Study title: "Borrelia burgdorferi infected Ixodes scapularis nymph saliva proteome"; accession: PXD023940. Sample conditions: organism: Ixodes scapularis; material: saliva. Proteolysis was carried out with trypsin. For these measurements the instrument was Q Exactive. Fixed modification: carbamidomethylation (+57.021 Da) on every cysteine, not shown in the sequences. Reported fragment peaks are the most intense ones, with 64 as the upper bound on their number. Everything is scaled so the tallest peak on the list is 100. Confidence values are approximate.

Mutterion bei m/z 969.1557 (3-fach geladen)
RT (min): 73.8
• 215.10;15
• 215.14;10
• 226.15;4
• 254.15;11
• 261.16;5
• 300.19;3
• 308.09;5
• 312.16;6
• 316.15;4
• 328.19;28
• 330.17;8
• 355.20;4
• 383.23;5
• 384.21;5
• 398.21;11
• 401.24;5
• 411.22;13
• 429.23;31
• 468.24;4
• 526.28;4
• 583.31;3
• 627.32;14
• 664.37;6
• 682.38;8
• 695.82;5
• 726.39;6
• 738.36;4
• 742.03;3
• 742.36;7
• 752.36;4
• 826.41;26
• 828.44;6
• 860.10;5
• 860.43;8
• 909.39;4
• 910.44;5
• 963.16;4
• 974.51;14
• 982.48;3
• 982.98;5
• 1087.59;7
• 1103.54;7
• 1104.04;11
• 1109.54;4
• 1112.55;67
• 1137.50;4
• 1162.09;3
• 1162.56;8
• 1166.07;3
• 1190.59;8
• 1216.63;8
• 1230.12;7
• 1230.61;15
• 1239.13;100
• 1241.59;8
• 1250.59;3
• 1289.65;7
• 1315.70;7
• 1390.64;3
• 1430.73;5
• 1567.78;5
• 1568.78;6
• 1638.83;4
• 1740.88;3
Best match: VDLTPGVPYSHTAHDVELFTVTQHNK
Assignment confidence: near certain
Modified residues: none
Theoretical neutral mass: 2904.4406 Da
Error: +1.6 ppm
Matched intensity: 80%
Bonds covered: 18 of 25
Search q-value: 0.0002
Stretches of unproven order: V1-D2, P5-G6, P8-Y9, S10-T12, F19-T20, N25-K26
Ion assignments:
215.10	b2
215.14	int(LT)
254.15	int(PGV)
261.16	y2
300.19	a3
312.16	int(DLT-18)
328.19	b3
330.17	int(DLT)
355.20	int(TPGV)
398.21	y3
401.24	a4
411.22	b4-18
429.23	b4
583.31	b6
627.32	y5
664.37	b7-18
682.38	b7
726.39	y6
738.36	b14^2
860.10	y23^3
860.43	y23^3+i
963.16	precursor-18^3
974.51	y8
982.48	y17^2
982.98	y17^2+i
1087.59	y9
1103.54	y19-18^2
1104.04	y19-17^2
1112.55	y19^2
1162.09	y20^2
1190.59	b22^2
1216.63	y10
1230.12	y22-18^2
1230.61	y22-17^2
1239.13	y22^2
1289.65	y23^2
1315.70	y11
1430.73	y12
1567.78	y13
1568.78	y13+i
1638.83	y14